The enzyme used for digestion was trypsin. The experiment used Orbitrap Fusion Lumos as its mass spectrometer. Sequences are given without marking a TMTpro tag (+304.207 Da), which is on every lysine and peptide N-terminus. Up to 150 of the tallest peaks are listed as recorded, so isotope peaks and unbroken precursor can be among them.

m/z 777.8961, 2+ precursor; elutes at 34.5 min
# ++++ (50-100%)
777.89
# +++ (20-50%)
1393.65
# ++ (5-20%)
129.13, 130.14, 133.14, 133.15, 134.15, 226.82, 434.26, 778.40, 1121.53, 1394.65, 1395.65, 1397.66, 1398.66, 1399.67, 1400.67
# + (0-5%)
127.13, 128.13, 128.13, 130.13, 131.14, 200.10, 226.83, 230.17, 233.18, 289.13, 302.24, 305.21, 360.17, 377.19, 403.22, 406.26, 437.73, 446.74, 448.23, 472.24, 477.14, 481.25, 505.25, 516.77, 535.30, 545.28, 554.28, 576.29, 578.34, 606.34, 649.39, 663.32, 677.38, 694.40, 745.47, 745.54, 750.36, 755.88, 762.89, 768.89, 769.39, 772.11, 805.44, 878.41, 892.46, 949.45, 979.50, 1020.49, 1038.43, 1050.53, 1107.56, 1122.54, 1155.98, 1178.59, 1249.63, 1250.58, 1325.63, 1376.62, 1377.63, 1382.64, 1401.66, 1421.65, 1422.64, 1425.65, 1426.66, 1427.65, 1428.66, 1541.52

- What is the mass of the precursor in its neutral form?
  1553.778 Da; that is (m/z − 1.00728) times 2.

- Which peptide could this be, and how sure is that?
  ETAAQSSAGAAMR
Confidence in the match: confident, 99%

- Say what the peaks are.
  377.19 is y3, 448.23 is y4, 505.25 is y5, 576.29 is y6, 663.32 is y7, 750.36 is y8, 878.41 is y9, 949.45 is y10, 1020.49 is y11, 1121.53 is y12, 434.26 is b1, 535.30 is b2, 606.34 is b3, 677.38 is b4, 805.44 is b5, 892.46 is b6, 979.50 is b7, 1107.56 is b9, 1178.59 is b10, 1249.63 is b11, 289.13 is y2-NH3, 360.17 is y3-NH3, 406.26 is a1, 578.34 is a3, 768.89 is parent-H2O++, 777.89 is parent++, 200.10 is internal AGA, 305.21 is intact tag, 127.13 is reporter ion, 128.13 is reporter ion, 128.13 is reporter ion, 129.13 is reporter ion, 130.13 is reporter ion, 130.14 is reporter ion, 131.14 is reporter ion, 133.14 is reporter ion, 133.15 is reporter ion, 134.15 is reporter ion, 769.39 is parent-H2O++ M+1, 778.40 is parent++ M+1, 1122.54 is y12 M+1

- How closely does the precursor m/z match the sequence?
  Since the calculated m/z is 777.8969, the error works out to -1.0 ppm.

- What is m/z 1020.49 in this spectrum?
  It is y11 at m/z 1020.49: the last 11 residues (AAQSSAGAAMR), charge 1+.

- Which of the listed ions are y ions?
  y3, y4, y5, y6, y7, y8, y9, y10, y11 and y12.